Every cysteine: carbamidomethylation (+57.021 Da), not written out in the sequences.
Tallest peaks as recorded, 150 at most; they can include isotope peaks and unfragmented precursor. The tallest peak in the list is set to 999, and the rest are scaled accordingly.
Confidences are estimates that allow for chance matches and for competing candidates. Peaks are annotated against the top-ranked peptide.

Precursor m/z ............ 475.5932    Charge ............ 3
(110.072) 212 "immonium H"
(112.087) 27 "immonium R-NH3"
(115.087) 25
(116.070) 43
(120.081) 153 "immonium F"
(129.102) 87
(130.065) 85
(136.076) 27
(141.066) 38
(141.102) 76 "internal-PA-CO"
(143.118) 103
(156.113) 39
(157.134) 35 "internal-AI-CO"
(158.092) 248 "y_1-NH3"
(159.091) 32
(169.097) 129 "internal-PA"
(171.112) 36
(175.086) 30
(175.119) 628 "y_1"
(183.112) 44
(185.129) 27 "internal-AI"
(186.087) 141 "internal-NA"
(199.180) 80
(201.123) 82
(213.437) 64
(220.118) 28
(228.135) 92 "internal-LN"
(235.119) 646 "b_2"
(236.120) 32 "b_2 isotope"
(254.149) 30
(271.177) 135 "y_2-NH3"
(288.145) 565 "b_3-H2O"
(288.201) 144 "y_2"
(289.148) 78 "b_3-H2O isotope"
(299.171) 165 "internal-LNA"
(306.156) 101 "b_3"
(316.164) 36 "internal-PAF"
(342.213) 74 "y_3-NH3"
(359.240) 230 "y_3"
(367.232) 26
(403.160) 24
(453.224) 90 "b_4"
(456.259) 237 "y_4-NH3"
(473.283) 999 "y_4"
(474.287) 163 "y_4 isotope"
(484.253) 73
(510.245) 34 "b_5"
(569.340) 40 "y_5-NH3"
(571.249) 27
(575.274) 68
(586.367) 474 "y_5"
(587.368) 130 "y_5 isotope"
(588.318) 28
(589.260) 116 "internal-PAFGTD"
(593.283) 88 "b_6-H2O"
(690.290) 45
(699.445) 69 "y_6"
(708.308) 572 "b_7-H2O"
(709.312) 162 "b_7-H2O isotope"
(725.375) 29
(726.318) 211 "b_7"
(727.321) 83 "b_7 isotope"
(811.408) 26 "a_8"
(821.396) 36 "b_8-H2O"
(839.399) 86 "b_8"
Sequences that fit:
1. HPAFGTDLLNAIR: near certain, 99%
Intensity explained: 86%; Backbone bonds with an ion: 10 of 12; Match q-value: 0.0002; Neutral mass: 1423.758 Da; Order not shown by the fragments: H1-P2, T6-D7

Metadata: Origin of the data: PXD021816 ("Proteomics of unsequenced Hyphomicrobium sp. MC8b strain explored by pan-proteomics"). The sample was obtained from Hyphomicrobium sp. MC8b. Experimental condition: strain: MC8b; material: cells; medium: mineral minimal medium; time: exponential phase; genome: PRJEB40967. Proteolysis: trypsin. The instrument was Q Exactive HF.